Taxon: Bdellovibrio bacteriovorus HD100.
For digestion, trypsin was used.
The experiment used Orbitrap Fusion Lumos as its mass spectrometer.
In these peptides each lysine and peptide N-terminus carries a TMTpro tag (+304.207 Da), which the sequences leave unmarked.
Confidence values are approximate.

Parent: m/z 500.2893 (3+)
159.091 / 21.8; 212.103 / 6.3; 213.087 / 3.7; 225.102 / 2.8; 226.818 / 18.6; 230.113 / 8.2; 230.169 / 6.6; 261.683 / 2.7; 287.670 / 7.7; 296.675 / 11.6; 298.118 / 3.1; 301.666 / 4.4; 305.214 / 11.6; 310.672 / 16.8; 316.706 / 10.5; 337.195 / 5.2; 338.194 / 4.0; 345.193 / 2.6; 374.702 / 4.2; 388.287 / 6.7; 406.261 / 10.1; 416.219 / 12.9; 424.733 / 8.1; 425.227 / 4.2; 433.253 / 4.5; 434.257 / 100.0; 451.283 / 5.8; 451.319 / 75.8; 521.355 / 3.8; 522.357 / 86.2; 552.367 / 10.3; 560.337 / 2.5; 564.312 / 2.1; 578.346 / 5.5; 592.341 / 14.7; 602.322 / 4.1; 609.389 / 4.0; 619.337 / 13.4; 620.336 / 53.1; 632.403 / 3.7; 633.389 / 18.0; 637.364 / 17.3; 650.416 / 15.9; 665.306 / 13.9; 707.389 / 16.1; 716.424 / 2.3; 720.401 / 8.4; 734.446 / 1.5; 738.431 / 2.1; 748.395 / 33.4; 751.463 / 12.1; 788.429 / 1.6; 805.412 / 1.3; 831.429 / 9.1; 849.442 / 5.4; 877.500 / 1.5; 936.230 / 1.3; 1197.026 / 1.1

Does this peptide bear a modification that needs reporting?
Modifications to report: none.

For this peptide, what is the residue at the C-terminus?
Lysine (K).

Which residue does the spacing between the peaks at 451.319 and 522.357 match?
The difference is 71.038, which corresponds to alanine (A), residue mass 71.037.

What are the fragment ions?
451.32 y(1) +K, 522.36 y(2) +A, 261.68 y(2) 2+, 650.42 y(3) +Q, 751.46 y(4) +T, 434.26 b(1) +E, 620.34 b(2) +W, 748.40 b(3) +Q, 849.44 b(4) +T, 632.40 y(3)-H2O, 633.39 y(3)-NH3, 602.32 b(2)-H2O, 831.43 b(4)-H2O, 406.26 a(1), 592.34 a(2), 720.40 a(3), 212.10 int QT-H2O, 230.11 int QT, 159.09 immonium W, 305.21 whole tag

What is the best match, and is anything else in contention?
EWQTQAK, 0.99

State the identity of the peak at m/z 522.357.
mz=522.357; ion=y(2); description=the last 2 residues (AK), charge 1+

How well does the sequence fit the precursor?
Calc. m/z 500.2885, error +1.6 ppm.

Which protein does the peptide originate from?
Uncharacterized protein (Bd2587, Q6MK27), residues 226 to 232.